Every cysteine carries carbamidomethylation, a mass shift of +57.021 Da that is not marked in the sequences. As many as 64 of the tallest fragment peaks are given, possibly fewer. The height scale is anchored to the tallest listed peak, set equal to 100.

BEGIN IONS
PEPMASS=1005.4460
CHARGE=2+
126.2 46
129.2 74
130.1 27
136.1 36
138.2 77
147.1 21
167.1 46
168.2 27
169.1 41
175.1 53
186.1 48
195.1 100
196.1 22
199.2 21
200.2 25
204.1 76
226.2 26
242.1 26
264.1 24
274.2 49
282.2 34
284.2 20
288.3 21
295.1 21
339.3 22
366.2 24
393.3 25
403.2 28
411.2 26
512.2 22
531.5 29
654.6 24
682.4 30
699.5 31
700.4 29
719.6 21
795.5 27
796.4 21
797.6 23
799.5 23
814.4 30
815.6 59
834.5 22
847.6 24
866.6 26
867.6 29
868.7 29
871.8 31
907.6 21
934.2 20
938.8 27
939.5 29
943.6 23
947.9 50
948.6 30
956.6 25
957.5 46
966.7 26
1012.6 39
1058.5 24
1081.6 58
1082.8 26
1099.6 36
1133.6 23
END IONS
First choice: GHSETSTLSS[Phospho]QPSIDEVR (confidence 0.55); GHSETSTLS[Phospho]SQPSIDEVR (confidence 0.35); GHSETSTLSSQPS[Phospho]IDEVR (confidence 0.05)
Protein match: UPF0606 protein KIAA1549L (KIAA1549L, Q6ZVL6)
Location: 1534-1551
Neutral mass: 2008.877 Da
Interpreted peaks for the leading candidate:
* 175.1 = y1
* 274.2 = y2
* 403.2 = y3
* 815.6 = y7
* 943.6 = y8
* 195.1 = b2
* 282.2 = b3
* 411.2 = b4
* 512.2 = b5
* 1012.6 = y9-H3PO4
* 1099.6 = y10-H3PO4
* 264.1 = b3-H2O
* 795.5 = b8-H2O
* 167.1 = a2
* 956.6 = precursor-H3PO4++

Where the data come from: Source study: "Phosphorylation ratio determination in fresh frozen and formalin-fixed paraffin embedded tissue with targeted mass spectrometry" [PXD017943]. Sample species: Homo sapiens. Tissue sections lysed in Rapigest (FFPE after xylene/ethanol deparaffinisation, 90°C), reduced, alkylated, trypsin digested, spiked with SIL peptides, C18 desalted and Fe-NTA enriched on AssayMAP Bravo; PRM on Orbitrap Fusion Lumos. Sample conditions: material: fresh frozen brain tissue; clinical group: normal brain. MS/MS acquired on Orbitrap Fusion Lumos. Fragment masses are of low resolution, good to about 0.5 m/z.